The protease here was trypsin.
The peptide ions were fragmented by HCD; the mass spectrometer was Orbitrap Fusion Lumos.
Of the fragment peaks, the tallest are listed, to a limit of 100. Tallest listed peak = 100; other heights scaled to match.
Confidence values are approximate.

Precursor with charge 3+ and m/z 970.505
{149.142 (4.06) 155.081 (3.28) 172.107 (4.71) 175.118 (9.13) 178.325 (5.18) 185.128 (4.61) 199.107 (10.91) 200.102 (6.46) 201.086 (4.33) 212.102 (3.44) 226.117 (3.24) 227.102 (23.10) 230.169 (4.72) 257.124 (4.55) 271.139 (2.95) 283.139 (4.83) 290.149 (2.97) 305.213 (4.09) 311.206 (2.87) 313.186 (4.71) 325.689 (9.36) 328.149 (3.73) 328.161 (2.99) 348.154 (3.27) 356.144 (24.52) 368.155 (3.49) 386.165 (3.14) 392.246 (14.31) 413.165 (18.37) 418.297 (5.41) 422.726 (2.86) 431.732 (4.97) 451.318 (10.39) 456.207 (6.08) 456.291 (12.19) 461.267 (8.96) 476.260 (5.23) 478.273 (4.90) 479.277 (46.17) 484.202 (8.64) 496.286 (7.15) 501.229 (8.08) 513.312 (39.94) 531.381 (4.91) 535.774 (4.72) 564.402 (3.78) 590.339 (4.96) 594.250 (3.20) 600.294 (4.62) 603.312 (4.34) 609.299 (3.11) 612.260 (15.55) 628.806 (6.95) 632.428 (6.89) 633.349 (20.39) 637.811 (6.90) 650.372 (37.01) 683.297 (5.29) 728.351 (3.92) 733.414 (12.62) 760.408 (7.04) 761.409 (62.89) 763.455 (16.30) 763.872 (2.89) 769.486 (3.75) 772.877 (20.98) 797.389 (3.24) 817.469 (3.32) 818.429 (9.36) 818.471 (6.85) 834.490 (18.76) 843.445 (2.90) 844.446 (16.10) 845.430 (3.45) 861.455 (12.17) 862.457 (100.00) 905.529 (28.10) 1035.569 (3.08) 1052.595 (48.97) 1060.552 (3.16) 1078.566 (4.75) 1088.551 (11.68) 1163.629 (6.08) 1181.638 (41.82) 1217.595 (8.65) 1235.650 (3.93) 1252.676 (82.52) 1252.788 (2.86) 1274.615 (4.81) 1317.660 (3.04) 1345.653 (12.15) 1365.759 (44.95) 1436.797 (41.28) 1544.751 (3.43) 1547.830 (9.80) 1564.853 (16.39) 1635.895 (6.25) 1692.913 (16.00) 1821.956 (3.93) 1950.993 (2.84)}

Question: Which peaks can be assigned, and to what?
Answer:
y1 +R	175.118
y4 +PAL	456.291
y5 +G	513.312
y6 +H	650.372
y6^2	325.689
y7 +L	763.455
y8 +A	834.490
y9 +A	905.529
y10 +F	1052.595
y11 +E	1181.638
y12 +A	1252.676
y13 +L	1365.759
y14 +A	1436.797
y15 +Q	1564.853
y16 +A	1635.895
y17 +G	1692.913
y18 +E	1821.956
y19 +E	1950.993
b1 +[TMTpro]-S	392.246
b2 +S	479.277
b4 +PG	633.349
b5 +Q	761.409
b6 +T	862.457
b8 +PE	1088.551
b9 +E	1217.595
b10 +G	1274.615
b11 +A	1345.653
b13 +QA	1544.751
y5-17	496.286
y8-17	817.469
y10-17	1035.569
y11-18	1163.629
y12-17	1235.650
y15-17	1547.830
b2-18	461.267
b6-18	844.446
b6-17	845.430
a5	733.414
a8	1060.552
a11	1317.660
internal-PG	155.081
internal-AQ-28	172.107
internal-AL	185.128
internal-TP	199.107
internal-AQ	200.102
internal-AE	201.086
internal-GPA	226.117
internal-PE	227.102
internal-GAQ	257.124
internal-AQA	271.139
internal-PGQ	283.139
internal-FAA	290.149
internal-QAL	313.186
internal-TPE	328.149
internal-GAQA	328.161
internal-AEF	348.154
internal-PEE	356.144
internal-EGAQ	386.165
internal-PEEG	413.165
internal-QTPE	456.207
internal-PEEGA	484.202
internal-PEEGAQ	612.260
cleaved tag	305.213

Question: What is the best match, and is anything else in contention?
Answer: [TMTpro]-SSPGQTPEEGAQALAEFAALHGPALR, 0.99

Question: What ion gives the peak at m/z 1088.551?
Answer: The ion b8 gives the peak at m/z 1088.551; it corresponds to the first 8 residues (SSPGQTPE), charge 1+.

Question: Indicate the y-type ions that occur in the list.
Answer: y1, y4, y5, y6, y7, y8, y9, y10, y11, y12, y13, y14, y15, y16, y17, y18 and y19.

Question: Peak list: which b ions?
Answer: b1, b2, b4, b5, b6, b8, b9, b10, b11 and b13.

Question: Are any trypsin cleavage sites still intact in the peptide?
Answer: Zero.